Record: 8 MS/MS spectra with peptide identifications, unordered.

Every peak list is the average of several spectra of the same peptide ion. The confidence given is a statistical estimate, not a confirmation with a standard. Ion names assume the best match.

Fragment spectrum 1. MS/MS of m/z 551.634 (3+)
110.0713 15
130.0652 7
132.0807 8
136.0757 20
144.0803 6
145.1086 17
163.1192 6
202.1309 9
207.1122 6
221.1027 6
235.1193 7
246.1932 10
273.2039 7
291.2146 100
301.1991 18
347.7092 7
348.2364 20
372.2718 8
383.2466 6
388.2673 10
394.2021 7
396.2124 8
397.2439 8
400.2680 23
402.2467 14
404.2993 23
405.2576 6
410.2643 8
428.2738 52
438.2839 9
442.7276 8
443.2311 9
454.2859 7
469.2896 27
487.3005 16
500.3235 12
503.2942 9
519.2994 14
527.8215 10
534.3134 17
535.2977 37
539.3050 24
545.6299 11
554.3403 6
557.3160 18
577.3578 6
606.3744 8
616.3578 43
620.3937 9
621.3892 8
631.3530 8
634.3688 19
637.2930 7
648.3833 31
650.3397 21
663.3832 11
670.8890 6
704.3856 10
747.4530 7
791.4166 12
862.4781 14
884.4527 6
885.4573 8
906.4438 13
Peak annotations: y1 = 291.21; y2 = 428.27; y3 = 557.32; y4 = 704.39; y5 = 791.42; y5^2+ = 396.21; y6 = 906.44; b1 = 202.13; b2 = 301.20; b3 = 400.27; b4 = 487.30; b5 = 634.37; b6 = 747.45; b7 = 862.48; y2-H2O = 410.26; y3-H2O = 539.31; b4-H2O = 469.29; b5-H2O = 616.36; a2 = 273.20; a3 = 372.27; a5 = 606.37; precursor-H2O^3+ = 545.63; H immonium = 110.07; whole tag = 145.11
Peptide call: [iTRAQ4plex]-GVVSFIDSFEHK[iTRAQ4plex]
How sure: 0.99
Could also be: n/a
Monoisotopic mass: 1651.8813 Da; Backbone bonds with an ion: 11 of 11

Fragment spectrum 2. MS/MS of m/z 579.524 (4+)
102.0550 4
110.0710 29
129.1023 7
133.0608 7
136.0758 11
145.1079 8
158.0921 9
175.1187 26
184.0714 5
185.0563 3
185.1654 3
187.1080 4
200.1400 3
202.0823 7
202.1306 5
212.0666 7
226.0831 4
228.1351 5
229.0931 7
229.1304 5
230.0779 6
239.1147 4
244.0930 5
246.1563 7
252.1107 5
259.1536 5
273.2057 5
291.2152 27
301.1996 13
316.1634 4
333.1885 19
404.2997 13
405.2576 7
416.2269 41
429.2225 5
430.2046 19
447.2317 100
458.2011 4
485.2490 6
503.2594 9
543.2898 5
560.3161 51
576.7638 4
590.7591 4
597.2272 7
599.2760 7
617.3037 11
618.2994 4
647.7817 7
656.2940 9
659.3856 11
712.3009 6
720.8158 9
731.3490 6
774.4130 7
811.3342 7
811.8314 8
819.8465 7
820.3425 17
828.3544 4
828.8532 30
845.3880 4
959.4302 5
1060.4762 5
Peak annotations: y1 = 175.12; y2 = 246.16; y3 = 333.19; y4 = 447.23; y5 = 560.32; y6 = 659.39; y7 = 774.41; b1 = 202.13; b2 = 301.20; b3 = 416.23; b4 = 503.26; b5 = 617.30; b6 = 731.35; b7 = 845.39; b8 = 959.43; b9 = 1060.48; b10^2+ = 599.28; b11^2+ = 656.29; b12^2+ = 720.82; b14^2+ = 828.85; y1-NH3 = 158.09; y2-NH3 = 229.13; y3-NH3 = 316.16; y4-H2O = 429.22; y4-NH3 = 430.20; y5-NH3 = 543.29; b4-H2O = 485.25; b7-NH3 = 828.35; b10-NH3^2+ = 590.76; b11-NH3^2+ = 647.78; b12-NH3^2+ = 712.30; b14-H2O^2+ = 819.85; b14-NH3^2+ = 820.34; a2 = 273.21; int(SN-H2O) = 184.07; int(IN-CO) = 200.14; int(SN) = 202.08; int(NE-H2O) = 226.08; int(IN) = 228.14; int(NN) = 229.09; int(TH) = 239.11; int(NE) = 244.09; int(HN) = 252.11; E immonium = 102.06; H immonium = 110.07; whole tag = 145.11; b5 isotope = 618.30
Peptide call: [iTRAQ4plex]-GVDSNNNNTHNETDVINSAR
How sure: 0.99
Could also be: n/a
Monoisotopic mass: 2314.0656 Da; Backbone bonds with an ion: 19 of 19

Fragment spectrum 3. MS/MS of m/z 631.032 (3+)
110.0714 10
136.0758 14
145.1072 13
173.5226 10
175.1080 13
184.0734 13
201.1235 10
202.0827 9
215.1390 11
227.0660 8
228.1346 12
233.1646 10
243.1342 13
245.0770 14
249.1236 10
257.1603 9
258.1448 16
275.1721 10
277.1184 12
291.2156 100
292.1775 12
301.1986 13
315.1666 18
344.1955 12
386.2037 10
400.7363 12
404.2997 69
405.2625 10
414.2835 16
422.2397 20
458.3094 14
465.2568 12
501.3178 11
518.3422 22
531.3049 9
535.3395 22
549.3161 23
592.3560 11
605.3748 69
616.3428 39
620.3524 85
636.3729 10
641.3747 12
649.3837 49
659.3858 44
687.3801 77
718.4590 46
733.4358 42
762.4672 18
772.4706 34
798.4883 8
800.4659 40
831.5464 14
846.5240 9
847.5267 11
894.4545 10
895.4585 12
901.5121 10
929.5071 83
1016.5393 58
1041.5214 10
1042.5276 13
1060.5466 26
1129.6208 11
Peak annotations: y1 = 291.22; y2 = 404.30; y3 = 518.34; y4 = 605.37; y5 = 718.46; y6 = 831.55; b4 = 616.34; b5 = 687.38; b6 = 800.47; b7 = 929.51; b8 = 1060.55; y3-NH3 = 501.32; a5 = 659.39; a6 = 772.47; a7 = 901.51; int(SN-H2O) = 184.07; int(LS) = 201.12; int(SN) = 202.08; int(IE-CO) = 215.14; int(NI) = 228.13; int(IE) = 243.13; int(LSN) = 315.17; whole tag = 145.11
Peptide call: [iTRAQ4plex]-ITQEAIEMILSNIK[iTRAQ4plex]
How sure: 0.99
Could also be: n/a
Monoisotopic mass: 1890.0740 Da; Backbone bonds with an ion: 10 of 13

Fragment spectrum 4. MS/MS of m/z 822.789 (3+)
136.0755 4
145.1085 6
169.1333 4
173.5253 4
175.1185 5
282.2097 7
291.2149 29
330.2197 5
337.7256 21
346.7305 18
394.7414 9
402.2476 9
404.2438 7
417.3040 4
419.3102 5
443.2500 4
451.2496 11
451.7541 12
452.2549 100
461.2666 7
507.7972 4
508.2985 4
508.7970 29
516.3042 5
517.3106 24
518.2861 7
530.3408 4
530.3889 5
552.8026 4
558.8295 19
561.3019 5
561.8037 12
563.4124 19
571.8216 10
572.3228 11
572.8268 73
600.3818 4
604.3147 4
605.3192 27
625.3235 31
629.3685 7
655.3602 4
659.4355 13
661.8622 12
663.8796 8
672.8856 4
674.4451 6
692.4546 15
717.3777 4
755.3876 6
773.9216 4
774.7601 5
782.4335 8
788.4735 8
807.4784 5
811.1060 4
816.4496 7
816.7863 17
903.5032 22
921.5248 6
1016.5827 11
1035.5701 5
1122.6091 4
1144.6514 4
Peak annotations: y1 = 291.21; y2 = 563.41; y2^2+ = 282.21; y3 = 692.45; y3^2+ = 346.73; y4 = 807.48; y4^2+ = 404.24; y5 = 921.52; y5^2+ = 461.27; y6 = 1035.57; y6^2+ = 518.29; y7 = 1122.61; y7^2+ = 561.80; y8^2+ = 605.32; y9^2+ = 661.86; y11^2+ = 782.43; b1 = 417.30; b2 = 530.39; b3 = 659.44; b3^2+ = 330.22; b4 = 788.47; b4^2+ = 394.74; b5 = 903.50; b5^2+ = 452.25; b6 = 1016.58; b6^2+ = 508.80; b7 = 1144.65; b7^2+ = 572.83; b8^2+ = 629.37; b9^2+ = 672.89; y3-H2O = 674.45; y3-H2O^2+ = 337.73; y7-H2O^2+ = 552.80; y10-NH3^2+ = 717.38; y11-NH3^2+ = 773.92; b5-H2O^2+ = 443.25; b9-H2O^2+ = 663.88; precursor-H2O^3+ = 816.79; int(EK[iTRAQ4plex]) = 402.25; whole tag = 145.11
Peptide call: [iTRAQ4plex]-K[iTRAQ4plex]IEEDLQISSNNDEK[iTRAQ4plex]K[iTRAQ4plex]
How sure: 0.99
Could also be: n/a
Monoisotopic mass: 2465.3461 Da; Backbone bonds with an ion: 15 of 15

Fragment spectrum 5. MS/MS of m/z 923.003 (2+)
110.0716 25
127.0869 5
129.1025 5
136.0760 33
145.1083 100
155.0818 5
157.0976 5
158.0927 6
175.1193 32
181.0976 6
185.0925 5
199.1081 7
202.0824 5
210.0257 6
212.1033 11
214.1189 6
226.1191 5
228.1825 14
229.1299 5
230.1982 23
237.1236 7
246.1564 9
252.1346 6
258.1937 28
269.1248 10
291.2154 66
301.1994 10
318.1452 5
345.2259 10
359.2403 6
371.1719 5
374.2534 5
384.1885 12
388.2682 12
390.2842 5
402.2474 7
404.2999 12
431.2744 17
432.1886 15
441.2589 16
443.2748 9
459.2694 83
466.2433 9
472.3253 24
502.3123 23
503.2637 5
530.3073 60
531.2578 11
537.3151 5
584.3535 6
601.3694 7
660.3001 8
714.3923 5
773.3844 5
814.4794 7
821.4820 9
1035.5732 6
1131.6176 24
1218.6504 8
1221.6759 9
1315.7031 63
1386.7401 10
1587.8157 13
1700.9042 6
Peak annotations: y1 = 175.12; y2 = 246.16; y3 = 359.24; y4 = 472.33; y5 = 601.37; y7 = 814.48; y10 = 1131.62; y11 = 1218.65; y12 = 1315.70; y13 = 1386.74; y15 = 1587.82; b1 = 258.19; b2 = 345.23; b3 = 459.27; b4 = 530.31; b6 = 714.39; y1-NH3 = 158.09; y2-NH3 = 229.13; b3-H2O = 441.26; a1 = 230.20; a3 = 431.27; a4 = 502.31; int(PG-CO) = 127.09; int(PG) = 155.08; int(PS-CO) = 157.10; int(PS) = 185.09; int(SN) = 202.08; int(NV) = 214.12; int(PGY) = 318.15; int(PGYN) = 432.19; int(PGYNV) = 531.26; int(PGYNVE) = 660.30; Y immonium = 136.08; whole tag = 145.11
Peptide call: [iTRAQ4plex]-ISNAPSPGYNVELLAR
How sure: 0.99
Could also be: n/a
Monoisotopic mass: 1843.9914 Da; Backbone bonds with an ion: 12 of 15

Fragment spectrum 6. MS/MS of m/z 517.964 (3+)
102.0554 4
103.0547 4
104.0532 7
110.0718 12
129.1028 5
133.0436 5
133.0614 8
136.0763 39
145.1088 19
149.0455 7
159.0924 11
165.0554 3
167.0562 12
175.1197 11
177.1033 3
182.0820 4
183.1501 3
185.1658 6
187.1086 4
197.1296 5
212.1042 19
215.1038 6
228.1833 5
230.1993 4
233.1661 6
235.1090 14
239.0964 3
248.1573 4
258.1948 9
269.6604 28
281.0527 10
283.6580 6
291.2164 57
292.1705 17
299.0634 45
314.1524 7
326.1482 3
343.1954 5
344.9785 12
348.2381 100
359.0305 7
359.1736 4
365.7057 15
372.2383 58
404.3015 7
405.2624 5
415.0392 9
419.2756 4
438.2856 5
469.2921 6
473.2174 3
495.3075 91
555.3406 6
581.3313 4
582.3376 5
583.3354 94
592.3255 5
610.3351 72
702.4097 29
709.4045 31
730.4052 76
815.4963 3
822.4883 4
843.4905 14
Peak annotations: y1 = 291.22; y2 = 348.24; y3 = 495.31; y3^2+ = 248.16; y4 = 610.34; y5 = 709.40; y6 = 822.49; b1 = 258.19; b2 = 372.24; b3 = 469.29; b4 = 583.34; b5 = 730.41; b6 = 843.49; y4-H2O = 592.33; a1 = 230.20; a4 = 555.34; a5 = 702.41; a6 = 815.50; int(VD-CO) = 187.11; int(NP) = 212.10; int(VD) = 215.10; int(NPN) = 326.15; int(PNF) = 359.17; int(NPNF) = 473.22; whole tag = 145.11
Peptide call: [iTRAQ4plex]-LNPNFLVDFGK[iTRAQ4plex]
How sure: 0.99
Could also be: n/a
Monoisotopic mass: 1550.8700 Da; Backbone bonds with an ion: 10 of 10

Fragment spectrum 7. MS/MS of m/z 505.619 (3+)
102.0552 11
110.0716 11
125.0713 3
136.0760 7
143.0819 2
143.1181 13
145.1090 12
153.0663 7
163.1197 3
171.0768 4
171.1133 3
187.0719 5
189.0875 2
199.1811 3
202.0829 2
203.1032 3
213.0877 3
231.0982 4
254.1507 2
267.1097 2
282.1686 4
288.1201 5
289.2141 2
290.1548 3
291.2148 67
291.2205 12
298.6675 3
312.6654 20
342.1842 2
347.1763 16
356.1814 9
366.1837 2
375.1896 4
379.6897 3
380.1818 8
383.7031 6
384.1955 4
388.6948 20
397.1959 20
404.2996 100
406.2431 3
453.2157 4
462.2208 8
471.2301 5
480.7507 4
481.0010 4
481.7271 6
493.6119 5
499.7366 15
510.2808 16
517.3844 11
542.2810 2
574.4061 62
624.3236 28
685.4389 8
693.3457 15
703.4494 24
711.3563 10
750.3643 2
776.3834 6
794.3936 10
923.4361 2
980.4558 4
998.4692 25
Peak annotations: y1 = 291.21; y2 = 404.30; y3 = 517.38; y4 = 574.41; y5 = 703.45; b1 = 282.17; b2 = 397.20; b3 = 510.28; b4 = 624.32; b4^2+ = 312.67; b5 = 711.36; b5^2+ = 356.18; b7^2+ = 471.23; b8 = 998.47; b8^2+ = 499.74; y5-H2O = 685.44; b5-H2O = 693.35; b5-H2O^2+ = 347.18; b6-H2O = 794.39; b7-H2O = 923.44; b7-H2O^2+ = 462.22; b8-H2O = 980.46; int(GI-CO) = 143.12; int(ST-H2O) = 171.08; int(GI) = 171.11; int(EG) = 187.07; int(ST) = 189.09; int(NS) = 202.08; int(TE-CO) = 203.10; int(TE-H2O) = 213.09; int(TE) = 231.10; int(TEG) = 288.12; E immonium = 102.06; H immonium = 110.07; whole tag = 145.11
Peptide call: [iTRAQ4plex]-HDINSTEGIIK[iTRAQ4plex]
How sure: 0.99
Could also be: n/a
Monoisotopic mass: 1513.8344 Da; Backbone bonds with an ion: 10 of 10

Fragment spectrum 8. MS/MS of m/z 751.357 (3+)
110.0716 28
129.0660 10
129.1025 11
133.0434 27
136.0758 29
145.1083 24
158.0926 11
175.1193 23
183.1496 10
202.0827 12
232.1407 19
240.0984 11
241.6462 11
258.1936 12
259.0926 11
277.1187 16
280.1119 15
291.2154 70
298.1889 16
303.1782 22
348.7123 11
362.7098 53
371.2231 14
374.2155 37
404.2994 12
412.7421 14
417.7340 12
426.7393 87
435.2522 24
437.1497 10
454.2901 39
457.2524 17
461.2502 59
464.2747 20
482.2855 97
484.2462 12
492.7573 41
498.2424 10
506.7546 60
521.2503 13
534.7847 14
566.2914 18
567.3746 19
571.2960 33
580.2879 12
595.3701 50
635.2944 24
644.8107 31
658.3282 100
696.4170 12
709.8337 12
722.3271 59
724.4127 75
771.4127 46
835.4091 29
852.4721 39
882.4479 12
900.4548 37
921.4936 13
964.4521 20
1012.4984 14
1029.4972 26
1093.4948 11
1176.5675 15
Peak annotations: y1 = 175.12; y2 = 232.14; y3 = 303.18; y4 = 374.22; y5 = 521.25; y6 = 635.29; y7 = 722.33; y8 = 835.41; y9 = 964.45; y10 = 1093.49; b1 = 258.19; b3 = 482.29; b3^2+ = 241.65; b4 = 595.37; b4^2+ = 298.19; b5 = 724.41; b5^2+ = 362.71; b6 = 852.47; b6^2+ = 426.74; b7 = 1012.50; b7^2+ = 506.75; b8^2+ = 580.29; b9^2+ = 644.81; y1-NH3 = 158.09; y5-CH4SO = 457.25; y6-CH4SO = 571.30; y7-CH4SO = 658.33; y8-CH4SO = 771.41; y9-CH4SO = 900.45; y10-CH4SO = 1029.50; y11-CH4SO = 1176.57; b3-H2O = 464.27; b6-H2O^2+ = 417.73; b7-NH3^2+ = 498.24; a3 = 454.29; a4 = 567.37; a5 = 696.42; int(AG) = 129.07; int(SN) = 202.08; int(EE) = 259.09; int(FE) = 277.12; int(C[Carbamidomethyl]FE) = 437.15; H immonium = 110.07; C(cam) immonium = 133.04; whole tag = 145.11
Peptide call: [iTRAQ4plex]-ISHLEQC[Carbamidomethyl]FEELSNM[Oxidation]AAGR
How sure: 0.99
Could also be: n/a
Monoisotopic mass: 2251.0483 Da; Backbone bonds with an ion: 16 of 17

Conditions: This sample is of Plasmodium falciparum origin. Spectra were acquired by HCD fragmentation.